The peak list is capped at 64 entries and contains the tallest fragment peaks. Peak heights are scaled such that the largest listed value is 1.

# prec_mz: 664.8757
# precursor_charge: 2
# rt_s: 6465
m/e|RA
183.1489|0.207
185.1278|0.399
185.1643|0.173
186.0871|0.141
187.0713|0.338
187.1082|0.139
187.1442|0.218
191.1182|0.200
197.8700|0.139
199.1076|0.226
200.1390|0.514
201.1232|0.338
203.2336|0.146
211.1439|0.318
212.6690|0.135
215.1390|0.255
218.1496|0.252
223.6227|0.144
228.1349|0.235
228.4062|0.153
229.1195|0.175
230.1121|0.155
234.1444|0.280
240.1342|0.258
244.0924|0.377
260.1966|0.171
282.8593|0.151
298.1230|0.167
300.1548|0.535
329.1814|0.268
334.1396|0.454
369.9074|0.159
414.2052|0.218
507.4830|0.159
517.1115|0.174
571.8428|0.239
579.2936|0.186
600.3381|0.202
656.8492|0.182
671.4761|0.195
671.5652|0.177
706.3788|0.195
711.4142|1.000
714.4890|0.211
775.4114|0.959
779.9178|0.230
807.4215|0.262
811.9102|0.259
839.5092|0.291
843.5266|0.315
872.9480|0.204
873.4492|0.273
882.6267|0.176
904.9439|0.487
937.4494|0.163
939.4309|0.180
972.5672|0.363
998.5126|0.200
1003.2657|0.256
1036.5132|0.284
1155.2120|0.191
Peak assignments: 218.1496 [y2]; 714.4890 [y7]; 843.5266 [y8]; 972.5672 [y9]; 571.8428 [y11++]; 187.0713 [b2]; 244.0924 [b3]; 998.5126 [b10]; 200.1390 [y2-H2O]; 201.1232 [y2-NH3]
Ranked matches:
  GEGIEELKAAIAK (99%)
Error: +1.6 ppm; Organism: Chlorobaculum tepidum; Measured neutral mass: 1327.737 Da; Residues whose order the peaks leave open: G1-E2, L7-A10, A12-K13

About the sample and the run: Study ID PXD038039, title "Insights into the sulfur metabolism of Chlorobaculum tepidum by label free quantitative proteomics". The material is from Chlorobaculum tepidum TLS. Conditions of this sample: material: whole cell lysate; time: 40 hours post incubation. Proteolysis was carried out with trypsin. How were the ions fragmented? By HCD.